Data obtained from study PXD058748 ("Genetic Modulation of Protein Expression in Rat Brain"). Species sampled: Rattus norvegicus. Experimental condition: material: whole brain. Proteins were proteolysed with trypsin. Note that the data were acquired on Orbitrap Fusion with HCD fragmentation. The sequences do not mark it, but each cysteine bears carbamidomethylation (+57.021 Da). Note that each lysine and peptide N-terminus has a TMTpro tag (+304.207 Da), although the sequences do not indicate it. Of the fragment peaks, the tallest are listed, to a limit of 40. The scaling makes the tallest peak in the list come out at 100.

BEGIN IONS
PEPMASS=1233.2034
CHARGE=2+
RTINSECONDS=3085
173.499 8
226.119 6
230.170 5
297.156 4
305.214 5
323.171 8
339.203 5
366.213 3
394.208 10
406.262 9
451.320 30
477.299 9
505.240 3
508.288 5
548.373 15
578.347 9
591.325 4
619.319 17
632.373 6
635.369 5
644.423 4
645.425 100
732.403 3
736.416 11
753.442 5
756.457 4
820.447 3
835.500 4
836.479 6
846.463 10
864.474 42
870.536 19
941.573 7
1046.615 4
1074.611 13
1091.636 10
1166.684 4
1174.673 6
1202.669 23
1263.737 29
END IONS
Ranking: {"TATGTQPLQPPQAPQPPK": "secure"}
Monoisotopic mass: 2464.3935 Da
Stretches of unproven order: P7-L8, P11-Q12, P14-Q15
Identified fragments: 645.425 [y3]; 864.474 [b6]; 451.320 [y1]; 1263.737 [y9]; 1202.669 [b9]; 870.536 [y5]; 619.319 [PPQAPQ internal]; 548.373 [y2]; 1074.611 [b8]; 736.416 [b5]; 394.208 [PPQA internal]; 846.463 [b6-H2O]; 477.299 [b2]; 406.262 [b1]; 578.347 [b3]; 323.171 [QPP internal]; 941.573 [y6]; 836.479 [a6]; 1174.673 [a9]; 226.119 [QP internal]; 632.373 [y9++]; 635.369 [b4]; 305.214 [cleaved tag]; 339.203 [QPL internal]; 1046.615 [a8]; 297.156 [PQA internal]; 1166.684 [y8]; 756.457 [y4-NH3]